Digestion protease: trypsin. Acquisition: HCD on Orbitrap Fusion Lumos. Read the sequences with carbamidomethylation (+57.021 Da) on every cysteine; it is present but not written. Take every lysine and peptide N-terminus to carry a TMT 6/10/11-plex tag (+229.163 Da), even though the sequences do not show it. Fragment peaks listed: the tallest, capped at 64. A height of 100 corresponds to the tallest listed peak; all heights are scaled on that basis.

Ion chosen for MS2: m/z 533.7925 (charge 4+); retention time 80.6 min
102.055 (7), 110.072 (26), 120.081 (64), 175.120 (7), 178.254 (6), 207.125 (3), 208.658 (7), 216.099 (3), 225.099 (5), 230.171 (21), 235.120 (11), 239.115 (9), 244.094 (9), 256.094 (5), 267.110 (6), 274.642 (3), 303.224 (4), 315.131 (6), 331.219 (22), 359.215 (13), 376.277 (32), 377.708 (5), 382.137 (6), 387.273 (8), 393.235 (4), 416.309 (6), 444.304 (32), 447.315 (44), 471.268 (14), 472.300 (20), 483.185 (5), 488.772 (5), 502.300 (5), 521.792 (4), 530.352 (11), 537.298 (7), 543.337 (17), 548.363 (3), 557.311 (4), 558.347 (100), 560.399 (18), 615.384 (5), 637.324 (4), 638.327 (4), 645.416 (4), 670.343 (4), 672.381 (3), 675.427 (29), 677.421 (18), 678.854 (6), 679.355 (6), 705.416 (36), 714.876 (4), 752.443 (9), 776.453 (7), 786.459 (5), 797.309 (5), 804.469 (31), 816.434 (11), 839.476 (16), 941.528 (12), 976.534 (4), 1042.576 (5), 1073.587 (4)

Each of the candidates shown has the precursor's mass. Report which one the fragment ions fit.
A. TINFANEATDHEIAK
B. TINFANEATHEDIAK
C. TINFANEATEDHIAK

Answer: B
Matches (b and y ions) = 14 for A, 16 for B and 14 for C.

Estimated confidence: near certain
Interpreted peaks:
* 376.277 = y1+
* 447.315 = y2+
* 560.399 = y3+
* 675.427 = y4+
* 804.469 = y5+
* 941.528 = y6+
* 471.268 = y6++
* 1042.576 = y7+
* 521.792 = y7++
* 557.311 = y8++
* 678.854 = y10++
* 331.219 = b1+
* 444.304 = b2+
* 558.347 = b3+
* 705.416 = b4+
* 776.453 = b5+
* 786.459 = y5-H2O+
* 670.343 = y10-NH3++
* 303.224 = a1+
* 416.309 = a2+
* 530.352 = a3+
* 677.421 = a4+
* 216.099 = internal-NE-CO
* 239.115 = internal-TH
* 244.094 = internal-NE
* 267.110 = internal-HE
* 315.131 = internal-ANE
* 382.137 = internal-HED
* 483.185 = internal-THED
* 102.055 = E immonium
* 110.072 = H immonium
* 120.081 = F immonium
* 230.171 = whole tag
* 679.355 = y10++ 13C